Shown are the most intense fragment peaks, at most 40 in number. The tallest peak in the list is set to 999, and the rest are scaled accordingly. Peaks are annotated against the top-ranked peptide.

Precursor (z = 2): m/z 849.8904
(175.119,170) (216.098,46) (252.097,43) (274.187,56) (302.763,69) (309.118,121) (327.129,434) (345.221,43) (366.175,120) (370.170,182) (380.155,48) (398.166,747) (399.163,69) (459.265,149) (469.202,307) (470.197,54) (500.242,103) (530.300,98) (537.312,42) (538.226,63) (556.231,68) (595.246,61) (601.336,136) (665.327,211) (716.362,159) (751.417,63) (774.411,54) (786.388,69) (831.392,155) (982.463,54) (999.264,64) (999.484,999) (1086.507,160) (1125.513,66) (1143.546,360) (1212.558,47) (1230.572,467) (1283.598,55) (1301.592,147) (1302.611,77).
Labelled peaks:
175.119	y1+ +R
274.187	y2+ +V
345.221	y3+ +A
459.265	y5+ +GG
530.300	y6+ +A
601.336	y7+ +A
716.362	y8+ +D
831.392	y9+ +D
999.484	y11+ +PA
500.242	y11++
1086.507	y12+ +S
1143.546	y13+ +G
1230.572	y14+ +S
1301.592	y15+ +A
327.129	b4+
398.166	b5+ +A
469.202	b6+ +A
556.231	b7+ +S
982.463	y11-NH3+
1125.513	y13-H2O+
1212.558	y14-H2O+
1283.598	y15-H2O+
252.097	b3-H2O+
309.118	b4-H2O+
380.155	b5-H2O+
538.226	b7-H2O+
595.246	b8-H2O+
370.170	a5+
216.098	int(ASG)
Best hit: [Gln->pyro-Glu]-QASGAASGSPADDAAGGAVR (prob. 0.99)
Modified residues: cyclisation to pyroglutamate on the N-terminus | Intensity explained: 86% | Backbone bonds with an ion: 14 of 19 | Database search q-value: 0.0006 | Protein: RNA helicase (CHLRE_03g171650v5, A0A2K3DX35) | Species: Chlamydomonas reinhardtii | Observed mass: 1697.766 Da | Order not shown by the fragments: Q1-G4, P10-A11

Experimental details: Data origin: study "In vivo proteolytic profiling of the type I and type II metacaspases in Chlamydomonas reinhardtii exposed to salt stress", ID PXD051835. The biological source of the sample is Chlamydomonas reinhardtii. Sample conditions: material: cells; extract: N-terminal peptides enriched by strong cation exchange; mix: wild type (light label) and metacaspase mutant (heavy label). The digest was prepared with trypsin. MS/MS on Q Exactive HF, fragmentation by HCD.